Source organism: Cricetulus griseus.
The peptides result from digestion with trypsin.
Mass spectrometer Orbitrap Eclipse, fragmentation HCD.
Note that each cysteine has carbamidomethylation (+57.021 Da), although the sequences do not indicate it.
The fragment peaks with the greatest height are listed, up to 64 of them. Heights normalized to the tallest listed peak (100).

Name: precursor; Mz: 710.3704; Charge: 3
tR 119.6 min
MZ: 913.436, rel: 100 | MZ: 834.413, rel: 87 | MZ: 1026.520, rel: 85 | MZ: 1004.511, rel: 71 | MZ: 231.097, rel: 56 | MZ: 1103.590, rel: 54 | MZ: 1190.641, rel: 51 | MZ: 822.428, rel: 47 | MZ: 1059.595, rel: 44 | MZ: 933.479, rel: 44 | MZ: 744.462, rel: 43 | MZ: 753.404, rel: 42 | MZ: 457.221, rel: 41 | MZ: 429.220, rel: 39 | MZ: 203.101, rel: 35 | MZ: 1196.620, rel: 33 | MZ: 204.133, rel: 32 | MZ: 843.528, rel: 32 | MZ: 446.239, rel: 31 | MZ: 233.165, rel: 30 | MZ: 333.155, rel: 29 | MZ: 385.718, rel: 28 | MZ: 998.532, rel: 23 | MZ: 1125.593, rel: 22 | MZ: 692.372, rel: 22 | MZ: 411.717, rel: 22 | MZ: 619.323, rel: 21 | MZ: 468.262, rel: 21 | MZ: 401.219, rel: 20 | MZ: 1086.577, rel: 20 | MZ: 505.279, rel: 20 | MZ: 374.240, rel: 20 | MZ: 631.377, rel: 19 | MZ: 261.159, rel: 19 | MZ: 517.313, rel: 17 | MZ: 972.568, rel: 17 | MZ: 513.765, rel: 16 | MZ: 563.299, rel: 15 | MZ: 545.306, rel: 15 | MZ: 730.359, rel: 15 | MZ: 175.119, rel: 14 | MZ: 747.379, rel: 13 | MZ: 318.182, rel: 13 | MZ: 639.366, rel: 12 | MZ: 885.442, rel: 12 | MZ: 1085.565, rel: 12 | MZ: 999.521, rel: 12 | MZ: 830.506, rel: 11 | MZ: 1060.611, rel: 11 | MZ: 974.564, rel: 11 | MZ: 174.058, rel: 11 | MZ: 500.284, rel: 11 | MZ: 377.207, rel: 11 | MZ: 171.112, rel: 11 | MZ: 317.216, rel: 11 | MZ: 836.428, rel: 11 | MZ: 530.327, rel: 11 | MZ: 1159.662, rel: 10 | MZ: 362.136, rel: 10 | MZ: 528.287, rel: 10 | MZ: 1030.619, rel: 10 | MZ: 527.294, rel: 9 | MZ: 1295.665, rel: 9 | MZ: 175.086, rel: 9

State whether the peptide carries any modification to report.
Yes, it bears acetylation on the N-terminus.

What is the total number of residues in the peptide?
Number of residues: 19.

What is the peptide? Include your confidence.
(ac)-MVRPLNCIVAVSQNMGIGK 99%

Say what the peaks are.
171.112 [VA internal] | 174.058 [b1] | 204.133 [y2] | 317.216 [y3] | 374.240 [y4] | 377.207 [b6(2+)] | 429.220 [b3] | 457.221 [b7(2+)] | 505.279 [y5] | 513.765 [b8(2+)] | 563.299 [b9(2+)] | 619.323 [y6] | 639.366 [b5] | 730.359 [y7-NH3] | 747.379 [y7] | 753.404 [b6] | 834.413 [y8] | 885.442 [a7] | 913.436 [b7] | 933.479 [y9] | 998.532 [a8] | 1004.511 [y10] | 1026.520 [b8] | 1085.565 [y11-H2O] | 1103.590 [y11] | 1125.593 [b9] | 1196.620 [b10]